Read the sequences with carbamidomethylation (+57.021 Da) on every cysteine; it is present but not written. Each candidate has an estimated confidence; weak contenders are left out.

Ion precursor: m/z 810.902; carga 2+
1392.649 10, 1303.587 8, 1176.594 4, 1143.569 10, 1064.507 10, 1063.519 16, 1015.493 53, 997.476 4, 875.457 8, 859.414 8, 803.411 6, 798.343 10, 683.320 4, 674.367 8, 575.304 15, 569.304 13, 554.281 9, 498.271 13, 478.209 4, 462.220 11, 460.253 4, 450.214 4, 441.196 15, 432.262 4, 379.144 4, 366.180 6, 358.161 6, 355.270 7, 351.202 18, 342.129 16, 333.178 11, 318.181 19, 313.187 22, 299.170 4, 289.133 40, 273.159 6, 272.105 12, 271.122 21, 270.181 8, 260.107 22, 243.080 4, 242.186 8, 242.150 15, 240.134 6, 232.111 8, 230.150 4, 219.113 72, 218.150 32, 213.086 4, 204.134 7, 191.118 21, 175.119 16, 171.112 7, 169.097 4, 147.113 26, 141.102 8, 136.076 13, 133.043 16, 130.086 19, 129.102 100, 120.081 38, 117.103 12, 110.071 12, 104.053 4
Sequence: FAVCKPDEVLEDAK (almost certain, 99%)
Chemical formula: C71H113N17O24S; Calculated mass: 1619.7865 Da; Matched intensity: 55%; Bonds covered: 11 of 13; Species: Neurospora crassa; Order not shown by the fragments: F1-A2, P6-D7
Labelled peaks:
mz,ion
129.102,y1-H2O+
219.113,b2+
1015.493,y9+
120.081,F immonium
218.150,y2+
147.113,y1+
191.118,a2+
318.181,b3+
130.086,y1-NH3+
133.043,C(cam) immonium
342.129,PDE internal
575.304,y5+
441.196,PDEV internal
333.178,y3+
462.220,y4+
554.281,PDEVL internal
674.367,y6+
358.161,LED internal
803.411,y7+
997.476,y9-H2O+
683.320,PDEVLE internal
478.209,b4+
450.214,a4+

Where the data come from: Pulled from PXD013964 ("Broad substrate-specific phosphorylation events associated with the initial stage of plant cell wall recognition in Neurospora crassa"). The sample is from Neurospora crassa. Sample details: strain: FGSC 2489; genotype: wild type; medium: Vogel's salts, pre-grown on 2% sucrose; treatment: glucomannodextrins; dose: 2 mM; time: 2 minute. The proteins underwent trypsin digestion. Instrument used: Q Exactive.